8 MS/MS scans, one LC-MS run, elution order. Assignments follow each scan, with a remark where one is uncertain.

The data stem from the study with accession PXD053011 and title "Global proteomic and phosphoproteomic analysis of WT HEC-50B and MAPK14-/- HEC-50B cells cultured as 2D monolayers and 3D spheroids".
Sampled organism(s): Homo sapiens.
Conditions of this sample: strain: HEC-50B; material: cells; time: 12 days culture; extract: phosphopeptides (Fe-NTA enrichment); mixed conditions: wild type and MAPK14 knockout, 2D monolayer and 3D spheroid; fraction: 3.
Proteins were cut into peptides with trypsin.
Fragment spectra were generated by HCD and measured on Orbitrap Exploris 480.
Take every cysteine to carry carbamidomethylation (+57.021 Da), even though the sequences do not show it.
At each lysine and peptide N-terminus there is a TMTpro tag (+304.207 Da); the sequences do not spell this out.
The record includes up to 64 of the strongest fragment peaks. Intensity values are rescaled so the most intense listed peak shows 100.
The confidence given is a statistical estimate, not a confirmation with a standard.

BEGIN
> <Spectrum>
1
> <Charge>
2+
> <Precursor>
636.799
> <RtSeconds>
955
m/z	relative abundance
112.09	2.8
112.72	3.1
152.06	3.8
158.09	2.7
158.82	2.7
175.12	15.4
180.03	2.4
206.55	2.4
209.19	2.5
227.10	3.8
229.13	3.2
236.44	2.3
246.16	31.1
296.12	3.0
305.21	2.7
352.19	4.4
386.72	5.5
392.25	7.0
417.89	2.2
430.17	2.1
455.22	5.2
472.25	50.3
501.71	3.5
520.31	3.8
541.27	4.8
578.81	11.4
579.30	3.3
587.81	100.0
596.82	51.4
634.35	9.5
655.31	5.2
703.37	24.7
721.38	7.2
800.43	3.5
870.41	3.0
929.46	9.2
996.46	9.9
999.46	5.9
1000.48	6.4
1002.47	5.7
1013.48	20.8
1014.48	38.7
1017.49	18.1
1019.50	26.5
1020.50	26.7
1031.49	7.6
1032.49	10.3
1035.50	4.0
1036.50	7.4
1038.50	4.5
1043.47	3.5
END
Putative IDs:
1. SQNS[Phospho]PEAR (near certain)
Organism: Homo sapiens
Residues whose order the peaks leave open: P5-E6
Assignments: 587.81 is precursor-H3PO4++ | 472.25 is y4 | 246.16 is y2 | 703.37 is b4-H3PO4 | 175.12 is y1 | 634.35 is b3 | 929.46 is b6-H3PO4 | 392.25 is b1 | 455.22 is y4-NH3 | 655.31 is y6-H3PO4 | 541.27 is y5-H3PO4 | 227.10 is internal PE | 520.31 is b2 | 800.43 is b5-H3PO4 | 229.13 is y2-NH3 | 112.09 is R-NH3 immonium | 158.09 is y1-NH3 | 305.21 is intact tag

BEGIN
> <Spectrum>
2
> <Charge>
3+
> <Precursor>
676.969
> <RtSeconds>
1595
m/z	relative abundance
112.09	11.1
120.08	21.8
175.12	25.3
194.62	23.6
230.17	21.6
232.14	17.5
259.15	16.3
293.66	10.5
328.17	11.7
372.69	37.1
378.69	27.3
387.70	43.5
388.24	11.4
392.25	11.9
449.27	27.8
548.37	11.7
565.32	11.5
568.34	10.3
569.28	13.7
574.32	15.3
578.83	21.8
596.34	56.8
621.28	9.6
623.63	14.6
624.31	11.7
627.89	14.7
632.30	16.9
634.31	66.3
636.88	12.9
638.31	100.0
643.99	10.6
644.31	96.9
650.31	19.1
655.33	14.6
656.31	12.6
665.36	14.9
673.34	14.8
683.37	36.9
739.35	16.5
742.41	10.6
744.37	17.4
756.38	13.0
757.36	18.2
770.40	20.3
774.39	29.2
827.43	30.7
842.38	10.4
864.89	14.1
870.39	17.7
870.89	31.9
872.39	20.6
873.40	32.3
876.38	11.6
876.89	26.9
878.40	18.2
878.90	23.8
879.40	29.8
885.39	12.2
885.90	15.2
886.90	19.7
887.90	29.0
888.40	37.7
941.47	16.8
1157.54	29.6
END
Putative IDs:
1. SGFSSGNTDTSS[Phospho]ERGR (very likely)
2. SGFSSGNTDTS[Phospho]SERGR (long shot)
Positional isomers that this scan does not fully resolve.
Organism: Homo sapiens
Residues whose order the peaks leave open: T8-D9, T10-S12
Assignments for the leading candidate: 644.31 is precursor-H3PO4+++ | 596.34 is b3 | 387.70 is y7-H3PO4++ | 683.37 is b4 | 827.43 is b6 | 879.40 is b15-H3PO4++ M+1 | 1157.54 is b9 | 774.39 is y7-H3PO4 | 449.27 is b2 | 175.12 is y1 | 878.90 is b15-H3PO4++ | 194.62 is y3++ | 120.08 is F immonium | 770.40 is b5 | 232.14 is y2 | 941.47 is b7 | 259.15 is y4++ | 665.36 is b4-H2O | 673.34 is y6-H3PO4 | 392.25 is b1 | 388.24 is y3 | 112.09 is R-NH3 immonium | 742.41 is a5 | 293.66 is y5-H3PO4++ | 568.34 is a3

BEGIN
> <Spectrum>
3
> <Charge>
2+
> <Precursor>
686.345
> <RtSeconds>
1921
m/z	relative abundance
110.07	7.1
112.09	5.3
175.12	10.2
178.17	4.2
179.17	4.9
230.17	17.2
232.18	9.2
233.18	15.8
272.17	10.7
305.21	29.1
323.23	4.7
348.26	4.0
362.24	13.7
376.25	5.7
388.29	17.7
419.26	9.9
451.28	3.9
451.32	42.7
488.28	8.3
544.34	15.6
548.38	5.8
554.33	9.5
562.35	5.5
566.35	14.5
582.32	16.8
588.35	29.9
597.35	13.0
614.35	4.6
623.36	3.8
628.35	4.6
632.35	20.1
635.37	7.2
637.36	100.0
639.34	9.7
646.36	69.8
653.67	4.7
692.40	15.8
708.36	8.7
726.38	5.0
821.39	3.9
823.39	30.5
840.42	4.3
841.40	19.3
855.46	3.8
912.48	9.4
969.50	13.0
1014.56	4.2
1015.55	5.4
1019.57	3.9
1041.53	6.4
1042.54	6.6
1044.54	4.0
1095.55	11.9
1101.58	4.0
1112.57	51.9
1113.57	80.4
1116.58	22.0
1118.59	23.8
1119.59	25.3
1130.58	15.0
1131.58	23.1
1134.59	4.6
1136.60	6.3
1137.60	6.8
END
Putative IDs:
1. GGYGS[Phospho]DK (near certain)
Residues whose order the peaks leave open: none
Assignments: 637.36 is precursor-H3PO4++ | 451.32 is y1 | 823.39 is b6-H3PO4 | 305.21 is intact tag | 582.32 is b3 | 692.40 is y4-H3PO4 | 566.35 is y2 | 362.24 is b1 | 419.26 is b2 | 639.34 is b4 | 554.33 is a3 | 912.48 is y6-H3PO4 | 708.36 is b5-H3PO4 | 635.37 is y3-H3PO4 | 855.46 is y5-H3PO4

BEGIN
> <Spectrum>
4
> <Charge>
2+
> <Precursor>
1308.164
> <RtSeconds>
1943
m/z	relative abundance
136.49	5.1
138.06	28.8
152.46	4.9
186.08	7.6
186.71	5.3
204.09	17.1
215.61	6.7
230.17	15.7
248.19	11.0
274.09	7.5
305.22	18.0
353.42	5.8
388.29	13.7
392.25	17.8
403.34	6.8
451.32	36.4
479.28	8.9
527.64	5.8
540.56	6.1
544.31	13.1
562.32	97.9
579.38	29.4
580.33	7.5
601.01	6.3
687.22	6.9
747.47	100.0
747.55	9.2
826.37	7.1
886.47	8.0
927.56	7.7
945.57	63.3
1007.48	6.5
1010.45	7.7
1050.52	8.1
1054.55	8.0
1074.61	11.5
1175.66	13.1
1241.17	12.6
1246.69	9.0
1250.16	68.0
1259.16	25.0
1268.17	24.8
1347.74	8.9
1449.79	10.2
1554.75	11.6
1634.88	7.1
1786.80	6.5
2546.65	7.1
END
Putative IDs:
1. SSTPS[Phospho]HGQTTATEPTPAQK with an M+1 precursor (toss-up)
2. SST[Phospho]PSHGQTTATEPTPAQK with an M+1 precursor (long shot)
3. SSTPSHGQT[Phospho]TATEPTPAQK with an M+1 precursor (long shot)
Positional isomers that this scan does not fully resolve.
Organism: Homo sapiens
Assignments for the leading candidate: 747.47 is y4 | 562.32 is b3-H2O | 945.57 is y6 | 451.32 is y1 | 579.38 is y2 | 305.22 is intact tag | 392.25 is b1 | 1175.66 is y8 | 1074.61 is y7 | 1246.69 is y9 | 479.28 is b2 | 1347.74 is y10 | 927.56 is y6-H2O | 580.33 is b3 | 826.37 is b5-H2O

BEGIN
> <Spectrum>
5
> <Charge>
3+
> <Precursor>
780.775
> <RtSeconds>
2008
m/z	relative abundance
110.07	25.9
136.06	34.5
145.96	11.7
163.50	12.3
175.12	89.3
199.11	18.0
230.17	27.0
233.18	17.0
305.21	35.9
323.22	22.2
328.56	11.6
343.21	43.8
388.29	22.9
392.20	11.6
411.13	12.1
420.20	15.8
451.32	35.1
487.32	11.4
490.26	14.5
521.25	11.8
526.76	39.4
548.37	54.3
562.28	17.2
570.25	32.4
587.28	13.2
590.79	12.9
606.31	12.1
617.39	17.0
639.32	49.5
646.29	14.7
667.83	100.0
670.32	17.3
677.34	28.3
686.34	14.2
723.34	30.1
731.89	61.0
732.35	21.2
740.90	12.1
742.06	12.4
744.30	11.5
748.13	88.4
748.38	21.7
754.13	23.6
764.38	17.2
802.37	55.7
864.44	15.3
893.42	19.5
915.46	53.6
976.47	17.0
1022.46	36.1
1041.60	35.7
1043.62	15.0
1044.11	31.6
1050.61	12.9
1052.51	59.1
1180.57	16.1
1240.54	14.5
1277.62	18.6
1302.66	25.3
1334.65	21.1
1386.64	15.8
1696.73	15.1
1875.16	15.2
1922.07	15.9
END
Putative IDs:
1. LKDPPQGY[Phospho]FGPK with an M+1 precursor (long shot)
Assignments: 1052.51 is y6 | 548.37 is y2 | 639.32 is y8++ | 526.76 is y6++ | 305.21 is intact tag | 451.32 is y1 | 1277.62 is y8 | 1180.57 is y7 | 590.79 is y7++

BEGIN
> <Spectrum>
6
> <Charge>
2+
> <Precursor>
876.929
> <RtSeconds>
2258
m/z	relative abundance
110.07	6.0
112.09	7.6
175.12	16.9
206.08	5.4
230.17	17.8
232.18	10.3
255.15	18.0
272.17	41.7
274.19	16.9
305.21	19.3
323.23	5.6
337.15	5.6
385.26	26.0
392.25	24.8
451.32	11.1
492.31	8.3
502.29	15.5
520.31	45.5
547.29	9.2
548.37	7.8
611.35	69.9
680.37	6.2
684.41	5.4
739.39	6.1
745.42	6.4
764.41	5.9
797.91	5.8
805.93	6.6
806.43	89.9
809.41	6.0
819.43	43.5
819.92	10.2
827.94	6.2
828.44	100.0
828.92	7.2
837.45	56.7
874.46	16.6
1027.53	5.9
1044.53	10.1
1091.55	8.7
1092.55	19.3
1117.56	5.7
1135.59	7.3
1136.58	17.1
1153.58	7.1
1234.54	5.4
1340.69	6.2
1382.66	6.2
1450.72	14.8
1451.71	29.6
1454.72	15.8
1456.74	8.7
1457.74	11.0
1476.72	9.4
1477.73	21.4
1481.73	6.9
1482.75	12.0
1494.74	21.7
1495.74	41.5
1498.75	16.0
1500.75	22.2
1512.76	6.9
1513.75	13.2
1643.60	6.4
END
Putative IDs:
1. SQPQETS[Phospho]PELPR (very likely)
Organism: Homo sapiens
Residues whose order the peaks leave open: P3-Q4, T6-S7, P8-E9
Assignments: 611.35 is y5 | 520.31 is b2 | 272.17 is y2 | 385.26 is y3 | 392.25 is b1 | 305.21 is intact tag | 255.15 is y2-NH3 | 175.12 is y1 | 874.46 is b5 | 502.29 is b2-H2O | 1044.53 is b7-H3PO4 | 492.31 is a2 | 112.09 is R-NH3 immonium | 1135.59 is y10-H3PO4 | 745.42 is b4 | 680.37 is y6-H3PO4 | 827.94 is precursor-H3PO4++

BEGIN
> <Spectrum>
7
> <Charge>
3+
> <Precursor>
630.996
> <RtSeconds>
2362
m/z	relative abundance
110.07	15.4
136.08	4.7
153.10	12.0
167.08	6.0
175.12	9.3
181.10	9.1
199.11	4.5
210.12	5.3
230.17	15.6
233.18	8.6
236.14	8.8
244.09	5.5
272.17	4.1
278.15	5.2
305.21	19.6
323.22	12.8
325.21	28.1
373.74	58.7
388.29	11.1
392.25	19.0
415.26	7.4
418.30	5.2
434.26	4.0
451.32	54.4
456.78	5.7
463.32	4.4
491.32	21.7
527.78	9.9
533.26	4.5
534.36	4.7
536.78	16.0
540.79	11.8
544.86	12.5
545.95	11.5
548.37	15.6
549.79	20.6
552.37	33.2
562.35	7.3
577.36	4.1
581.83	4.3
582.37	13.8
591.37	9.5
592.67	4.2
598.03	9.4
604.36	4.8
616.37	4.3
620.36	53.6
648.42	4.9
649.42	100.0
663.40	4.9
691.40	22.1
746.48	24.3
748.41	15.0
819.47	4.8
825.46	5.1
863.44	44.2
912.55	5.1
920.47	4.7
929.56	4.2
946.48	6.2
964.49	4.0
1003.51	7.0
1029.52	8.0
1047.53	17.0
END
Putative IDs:
1. SVEAGDTT[Phospho]PPTK (very likely)
Organism: Homo sapiens
Residues whose order the peaks leave open: none
Assignments: 649.42 is y3 | 373.74 is y4++ | 451.32 is y1 | 620.36 is b3 | 863.44 is b6 | 552.37 is y2 | 325.21 is y3++ | 746.48 is y4 | 691.40 is b4 | 491.32 is b2 | 305.21 is intact tag | 392.25 is b1 | 1047.53 is b8-H3PO4 | 748.41 is b5 | 181.10 is internal PT-H2O | 415.26 is y5-H3PO4++ | 946.48 is b7-H2O | 244.09 is internal AGD | 663.40 is a4 | 534.36 is y2-H2O | 199.11 is internal PT | 463.32 is a2 | 964.49 is b7

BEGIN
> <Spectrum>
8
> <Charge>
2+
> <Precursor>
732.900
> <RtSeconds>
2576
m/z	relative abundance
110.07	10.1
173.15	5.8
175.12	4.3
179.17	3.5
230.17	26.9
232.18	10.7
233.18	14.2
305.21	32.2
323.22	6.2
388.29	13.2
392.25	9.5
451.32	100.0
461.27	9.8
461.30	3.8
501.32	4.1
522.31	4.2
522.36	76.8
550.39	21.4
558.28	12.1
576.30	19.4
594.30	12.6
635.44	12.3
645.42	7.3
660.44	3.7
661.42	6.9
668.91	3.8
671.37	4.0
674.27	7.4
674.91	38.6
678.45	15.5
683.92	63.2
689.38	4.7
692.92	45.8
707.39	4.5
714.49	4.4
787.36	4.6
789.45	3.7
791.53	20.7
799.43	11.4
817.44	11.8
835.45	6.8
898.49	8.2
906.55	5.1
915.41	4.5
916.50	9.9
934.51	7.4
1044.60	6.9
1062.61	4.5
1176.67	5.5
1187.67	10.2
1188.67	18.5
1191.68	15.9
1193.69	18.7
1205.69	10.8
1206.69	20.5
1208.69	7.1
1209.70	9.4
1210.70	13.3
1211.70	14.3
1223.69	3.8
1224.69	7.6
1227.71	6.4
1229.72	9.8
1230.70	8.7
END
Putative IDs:
1. SS[Phospho]DIQVK (near certain)
Organism: Homo sapiens
Residues whose order the peaks leave open: none
Assignments: 451.32 is y1 | 683.92 is precursor-H3PO4++ | 305.21 is intact tag | 550.39 is y2 | 791.53 is y4 | 576.30 is b3-H3PO4 | 678.45 is y3 | 817.44 is b5-H3PO4 | 916.50 is b6-H3PO4 | 461.27 is b2-H3PO4 | 392.25 is b1 | 674.27 is b3 | 661.42 is y3-NH3 | 906.55 is y5 | 689.38 is b4-H3PO4 | 787.36 is b4 | 915.41 is b5 | 660.44 is y3-H2O